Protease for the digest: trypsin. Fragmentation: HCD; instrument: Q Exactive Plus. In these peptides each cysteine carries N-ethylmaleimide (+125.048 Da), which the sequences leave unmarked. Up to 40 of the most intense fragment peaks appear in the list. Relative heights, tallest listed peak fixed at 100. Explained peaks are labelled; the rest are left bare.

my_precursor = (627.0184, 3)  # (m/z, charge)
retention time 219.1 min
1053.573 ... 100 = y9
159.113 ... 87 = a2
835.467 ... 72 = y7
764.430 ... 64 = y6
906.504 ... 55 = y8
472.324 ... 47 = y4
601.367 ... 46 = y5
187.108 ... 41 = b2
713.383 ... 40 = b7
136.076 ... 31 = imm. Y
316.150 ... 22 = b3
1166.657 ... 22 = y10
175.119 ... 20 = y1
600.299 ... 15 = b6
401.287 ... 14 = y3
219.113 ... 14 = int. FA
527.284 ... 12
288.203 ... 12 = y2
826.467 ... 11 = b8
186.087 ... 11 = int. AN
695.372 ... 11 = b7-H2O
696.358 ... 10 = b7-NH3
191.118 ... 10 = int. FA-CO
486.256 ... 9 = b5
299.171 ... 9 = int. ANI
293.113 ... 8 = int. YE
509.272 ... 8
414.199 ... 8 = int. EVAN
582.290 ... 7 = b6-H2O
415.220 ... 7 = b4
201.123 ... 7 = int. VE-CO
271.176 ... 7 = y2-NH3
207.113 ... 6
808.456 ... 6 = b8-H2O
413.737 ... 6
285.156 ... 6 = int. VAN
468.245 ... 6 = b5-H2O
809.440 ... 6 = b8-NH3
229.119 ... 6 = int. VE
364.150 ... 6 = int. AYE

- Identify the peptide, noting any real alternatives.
  1. SVEVANIIFAAYEAIIR (99%)

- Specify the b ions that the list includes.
  b2, b3, b4, b5, b6, b7 and b8.